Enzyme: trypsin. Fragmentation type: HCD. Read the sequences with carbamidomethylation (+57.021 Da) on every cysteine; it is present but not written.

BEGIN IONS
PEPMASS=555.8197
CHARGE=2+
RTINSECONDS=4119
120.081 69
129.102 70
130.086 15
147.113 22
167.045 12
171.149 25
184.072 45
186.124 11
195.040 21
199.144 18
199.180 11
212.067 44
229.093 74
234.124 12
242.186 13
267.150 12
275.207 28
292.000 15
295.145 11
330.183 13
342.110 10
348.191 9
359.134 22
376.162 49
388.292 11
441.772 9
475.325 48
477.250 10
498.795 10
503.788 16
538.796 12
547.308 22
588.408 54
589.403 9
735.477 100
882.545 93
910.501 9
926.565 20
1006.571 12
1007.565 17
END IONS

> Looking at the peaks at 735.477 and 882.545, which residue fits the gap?
Gap of 147.068 observed, consistent with residue mass 147.068 for phenylalanine (F).

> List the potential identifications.
NNFFLSLKK, probability 99%

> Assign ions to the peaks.
147.11: y1+, 275.21: y2+, 388.29: y3+, 475.33: y4+, 588.41: y5+, 735.48: y6+, 882.55: y7+, 441.77: y7++, 498.80: y8++, 229.09: b2+, 376.16: b3+, 129.10: y1-H2O+, 130.09: y1-NH3+, 212.07: b2-NH3+, 359.13: b3-NH3+, 547.31: p-NH3++, 242.19: internal LK, 267.15: internal FF-CO, 295.15: internal FF, 330.18: internal FLS-H2O, 348.19: internal FLS, 120.08: imm F

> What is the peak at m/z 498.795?
m/z 498.795 is y8++: the last 8 residues (NFFLSLKK), charge 2+.